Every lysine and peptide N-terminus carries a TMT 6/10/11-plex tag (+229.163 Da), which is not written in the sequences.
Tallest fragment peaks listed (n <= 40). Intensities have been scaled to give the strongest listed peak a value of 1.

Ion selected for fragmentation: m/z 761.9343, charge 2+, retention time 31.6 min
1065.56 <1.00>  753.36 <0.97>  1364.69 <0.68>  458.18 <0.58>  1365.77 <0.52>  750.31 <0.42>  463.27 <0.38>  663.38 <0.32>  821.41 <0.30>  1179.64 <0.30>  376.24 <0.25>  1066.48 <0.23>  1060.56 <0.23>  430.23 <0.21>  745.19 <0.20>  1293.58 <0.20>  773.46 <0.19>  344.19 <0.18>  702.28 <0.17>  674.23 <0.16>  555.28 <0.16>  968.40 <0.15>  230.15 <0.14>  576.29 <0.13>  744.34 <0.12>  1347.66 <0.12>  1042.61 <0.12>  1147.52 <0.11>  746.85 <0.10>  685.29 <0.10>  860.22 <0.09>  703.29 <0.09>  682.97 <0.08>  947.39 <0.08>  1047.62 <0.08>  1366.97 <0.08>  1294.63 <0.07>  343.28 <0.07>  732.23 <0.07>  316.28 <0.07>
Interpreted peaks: y8 (1065.56), precursor-H2O++ (753.36), b2 (458.18), y5 (750.31), y2 (463.27), y4 (663.38), y6 (821.41), y9 (1179.64), y1 (376.24), y8 isotope (1066.48), b8 (1060.56), a2 (430.23), b5 (773.46), b1 (344.19), b4 (702.28), b3 (555.28), y7 (968.40), y3 (576.29), b8-H2O (1042.61), b9 (1147.52), b4-NH3 (685.29), b4 isotope (703.29), b7 (947.39), y8-H2O (1047.62), a1 (316.28)
Ranking:
  NNPFASSISK - 0.99
Elemental formula: C62[13C]8H113N15[15N]2O20; Monoisotopic mass: 1521.8557 Da; Matched intensity: 72%; Bond coverage: 9 of 9; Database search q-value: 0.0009; From protein: Ubinuclein-1 (UBN1, Q9NPG3); Precursor neutral mass: 1521.854 Da; Residues whose order the peaks leave open: none

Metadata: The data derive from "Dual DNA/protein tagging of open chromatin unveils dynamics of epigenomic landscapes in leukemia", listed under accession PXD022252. The material is from Homo sapiens. Sample conditions: material: nuclear lysate; extract: streptavidin enrichment of biotin-tagged chromatin proteins. Proteolysis was carried out with trypsin. The instrument was LTQ Orbitrap, and the fragmentation method was CID. MS2 resolution: low (0.5 m/z tolerance).